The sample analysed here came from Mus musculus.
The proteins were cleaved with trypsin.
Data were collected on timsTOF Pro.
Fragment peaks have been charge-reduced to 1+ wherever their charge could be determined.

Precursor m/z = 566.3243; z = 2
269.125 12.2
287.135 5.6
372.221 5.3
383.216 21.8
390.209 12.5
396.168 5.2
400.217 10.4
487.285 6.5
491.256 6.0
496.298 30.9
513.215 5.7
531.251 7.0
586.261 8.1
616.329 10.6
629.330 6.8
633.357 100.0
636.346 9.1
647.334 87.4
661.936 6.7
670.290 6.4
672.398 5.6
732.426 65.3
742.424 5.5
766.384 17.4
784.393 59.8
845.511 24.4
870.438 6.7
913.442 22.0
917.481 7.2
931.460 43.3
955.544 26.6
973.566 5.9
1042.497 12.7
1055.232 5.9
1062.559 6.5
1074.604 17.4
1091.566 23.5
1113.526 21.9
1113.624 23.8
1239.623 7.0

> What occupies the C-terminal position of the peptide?
R, that is, arginine.

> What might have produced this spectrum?
- GTQLVHLAHR | very strong

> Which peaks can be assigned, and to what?
383.22 y3 | 496.30 y4 | 633.36 y5 | 732.43 y6 | 845.51 y7 | 973.57 y8 | 487.29 y8++ | 287.14 b3 | 400.22 b4 | 636.35 b6 | 616.33 y5-NH3 | 269.13 b3-H2O | 372.22 a4

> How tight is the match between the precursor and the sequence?
The theoretical value, m/z 566.3227, yields a relative error of +2.8 ppm.

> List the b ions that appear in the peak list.
b3, b4 and b6.